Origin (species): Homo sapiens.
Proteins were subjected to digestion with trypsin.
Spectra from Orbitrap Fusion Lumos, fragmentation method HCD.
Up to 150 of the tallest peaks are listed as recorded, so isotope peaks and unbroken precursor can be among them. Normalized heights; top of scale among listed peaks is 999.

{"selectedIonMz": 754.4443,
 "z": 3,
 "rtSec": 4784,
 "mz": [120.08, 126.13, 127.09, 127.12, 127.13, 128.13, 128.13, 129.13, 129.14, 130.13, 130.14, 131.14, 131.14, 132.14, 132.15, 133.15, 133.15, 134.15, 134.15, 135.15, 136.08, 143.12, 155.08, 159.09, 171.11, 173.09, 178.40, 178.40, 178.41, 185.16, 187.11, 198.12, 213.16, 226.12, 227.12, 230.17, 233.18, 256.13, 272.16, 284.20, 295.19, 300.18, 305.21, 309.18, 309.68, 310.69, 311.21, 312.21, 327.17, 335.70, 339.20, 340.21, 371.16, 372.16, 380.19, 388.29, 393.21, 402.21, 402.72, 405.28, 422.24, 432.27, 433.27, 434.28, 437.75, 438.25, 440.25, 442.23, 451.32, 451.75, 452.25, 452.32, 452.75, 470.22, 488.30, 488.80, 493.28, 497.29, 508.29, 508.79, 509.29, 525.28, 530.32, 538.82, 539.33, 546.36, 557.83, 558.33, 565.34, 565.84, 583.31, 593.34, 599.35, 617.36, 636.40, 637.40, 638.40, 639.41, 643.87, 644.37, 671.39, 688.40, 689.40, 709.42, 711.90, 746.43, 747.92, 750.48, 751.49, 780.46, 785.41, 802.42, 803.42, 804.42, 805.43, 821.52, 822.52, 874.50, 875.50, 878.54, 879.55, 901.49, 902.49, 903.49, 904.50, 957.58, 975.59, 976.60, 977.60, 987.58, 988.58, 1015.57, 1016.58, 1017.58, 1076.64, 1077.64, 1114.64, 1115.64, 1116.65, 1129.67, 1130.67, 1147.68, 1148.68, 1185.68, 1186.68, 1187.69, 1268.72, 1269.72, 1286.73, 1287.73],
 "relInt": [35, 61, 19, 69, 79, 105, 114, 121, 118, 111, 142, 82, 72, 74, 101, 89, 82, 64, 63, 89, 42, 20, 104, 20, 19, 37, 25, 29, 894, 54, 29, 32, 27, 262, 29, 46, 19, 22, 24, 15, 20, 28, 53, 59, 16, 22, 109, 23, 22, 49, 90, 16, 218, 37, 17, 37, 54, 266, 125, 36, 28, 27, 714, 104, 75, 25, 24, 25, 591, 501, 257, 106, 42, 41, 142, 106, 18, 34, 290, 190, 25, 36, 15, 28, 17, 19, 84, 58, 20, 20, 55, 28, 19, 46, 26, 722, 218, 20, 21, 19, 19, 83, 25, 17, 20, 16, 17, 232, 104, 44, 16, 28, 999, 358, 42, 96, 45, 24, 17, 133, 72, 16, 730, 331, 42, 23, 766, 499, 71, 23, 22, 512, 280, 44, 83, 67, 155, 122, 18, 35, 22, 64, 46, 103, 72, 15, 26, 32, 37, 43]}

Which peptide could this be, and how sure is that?
[+304.2071]-QPSADVLVATPGALWK[+304.2071]
Probability correct: 0.99

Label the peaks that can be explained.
[(451.32, "y1"), (637.40, "y2"), (750.48, "y3"), (821.52, "y4"), (878.54, "y5"), (975.59, "y6"), (488.30, "y6++"), (1076.64, "y7"), (538.82, "y7++"), (1147.68, "y8"), (433.27, "b1"), (530.32, "b2"), (617.36, "b3"), (688.40, "b4"), (803.42, "b5"), (902.49, "b6"), (1015.57, "b7"), (1114.64, "b8"), (1185.68, "b9"), (1286.73, "b10"), (310.69, "y2-NH3++"), (1129.67, "y8-H2O"), (565.34, "y8-H2O++"), (599.35, "b3-H2O"), (785.41, "b5-H2O"), (1268.72, "b10-H2O"), (405.28, "a1"), (874.50, "a6"), (987.58, "a7"), (127.09, "internal-PG-CO"), (143.12, "internal-VA-CO"), (155.08, "internal-PG"), (171.11, "internal-VA"), (173.09, "internal-AT"), (185.16, "internal-VL-CO"), (213.16, "internal-VL"), (226.12, "internal-PGA"), (256.13, "internal-PSA"), (272.16, "internal-VAT"), (284.20, "internal-LVA"), (327.17, "internal-ATPG"), (339.20, "internal-PGAL"), (371.16, "internal-PSAD"), (470.22, "internal-PSADV"), (525.28, "internal-PGALW"), (583.31, "internal-PSADVL"), (159.09, "imm W"), (305.21, "tag ion"), (126.13, "reporter"), (127.12, "reporter"), (127.13, "reporter"), (128.13, "reporter"), (128.13, "reporter"), (129.13, "reporter"), (129.14, "reporter"), (130.13, "reporter"), (130.14, "reporter"), (131.14, "reporter"), (131.14, "reporter"), (132.14, "reporter"), (132.15, "reporter"), (133.15, "reporter"), (133.15, "reporter"), (134.15, "reporter"), (134.15, "reporter"), (135.15, "reporter"), (227.12, "internal-PGA iso1"), (340.21, "internal-PGAL iso1"), (372.16, "internal-PSAD iso1"), (434.28, "b1 iso1"), (452.32, "y1 iso1"), (488.80, "y6++ iso1"), (539.33, "y7++ iso1"), (565.84, "y8-H2O++ iso1"), (638.40, "y2 iso1"), (639.41, "y2 iso2"), (689.40, "b4 iso1"), (751.49, "y3 iso1"), (804.42, "b5 iso1"), (805.43, "b5 iso2"), (822.52, "y4 iso1"), (875.50, "a6 iso1"), (879.55, "y5 iso1"), (903.49, "b6 iso1"), (904.50, "b6 iso2"), (976.60, "y6 iso1"), (977.60, "y6 iso2"), (988.58, "a7 iso1"), (1016.58, "b7 iso1"), (1017.58, "b7 iso2"), (1077.64, "y7 iso1"), (1115.64, "b8 iso1"), (1116.65, "b8 iso2"), (1130.67, "y8-H2O iso1"), (1148.68, "y8 iso1"), (1186.68, "b9 iso1"), (1187.69, "b9 iso2"), (1269.72, "b10-H2O iso1"), (1287.73, "b10 iso1")]

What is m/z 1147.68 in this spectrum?
Ion y8 is the peak at m/z 1147.68: the last 8 residues (ATPGALWK), charge 1+.

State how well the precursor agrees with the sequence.
We calculate m/z 754.4432, so the error is +1.5 ppm.